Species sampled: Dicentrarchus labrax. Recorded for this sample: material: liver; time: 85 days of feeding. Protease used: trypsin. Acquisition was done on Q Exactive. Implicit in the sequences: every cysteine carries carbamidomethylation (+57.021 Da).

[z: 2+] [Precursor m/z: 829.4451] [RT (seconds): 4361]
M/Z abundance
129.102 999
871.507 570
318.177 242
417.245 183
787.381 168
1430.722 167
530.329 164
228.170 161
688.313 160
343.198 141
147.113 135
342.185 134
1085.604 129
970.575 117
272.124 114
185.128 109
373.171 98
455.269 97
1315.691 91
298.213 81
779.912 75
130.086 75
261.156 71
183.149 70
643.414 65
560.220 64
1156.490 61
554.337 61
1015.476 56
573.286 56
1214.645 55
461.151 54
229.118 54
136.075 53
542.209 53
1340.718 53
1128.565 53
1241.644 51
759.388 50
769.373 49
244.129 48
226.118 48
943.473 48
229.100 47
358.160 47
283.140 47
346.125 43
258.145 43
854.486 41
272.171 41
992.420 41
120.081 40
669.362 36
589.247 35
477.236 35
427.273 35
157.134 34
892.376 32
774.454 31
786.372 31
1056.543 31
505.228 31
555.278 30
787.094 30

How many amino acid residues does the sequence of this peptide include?
Its length is 15 residues.

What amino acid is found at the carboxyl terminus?
Lysine, written K.

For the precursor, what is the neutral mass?
1656.876 Da. Working: subtract the proton mass 1.00728 from the m/z, then multiply by 2.

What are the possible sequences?
* VKDTEDVPMILVGNK: 0.99

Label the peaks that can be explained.
129.102 → y1-H2O
871.507 → y8
318.177 → y3
417.245 → y4
787.381 → b7
1430.722 → y13
530.329 → y5
228.170 → b2
688.313 → b6
343.198 → b3
147.113 → y1
342.185 → int PMI
1085.604 → y10
970.575 → y9
455.269 → int PMIL
1315.691 → y12
779.912 → y14(2+)
130.086 → y1-NH3
261.156 → y2
643.414 → y6
554.337 → int PMILV
1015.476 → b9
573.286 → b5
1214.645 → y11
461.151 → int DTED
1340.718 → b12
1128.565 → b10
1241.644 → b11
759.388 → a7
769.373 → b7-H2O
244.129 → y2-NH3
229.100 → int PM
346.125 → int DTE
854.486 → y8-NH3
774.454 → y7
555.278 → b5-H2O

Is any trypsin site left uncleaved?
After K2; 1 in total.

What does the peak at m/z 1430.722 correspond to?
That peak, m/z 1430.722, is y13: the last 13 residues (DTEDVPMILVGNK), charge 1+.

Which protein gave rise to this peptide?
Ras-related protein Rap-1b (LOC127358598, A0A8C4H588), residues 105 to 119; number of other genes with the same peptide: 2.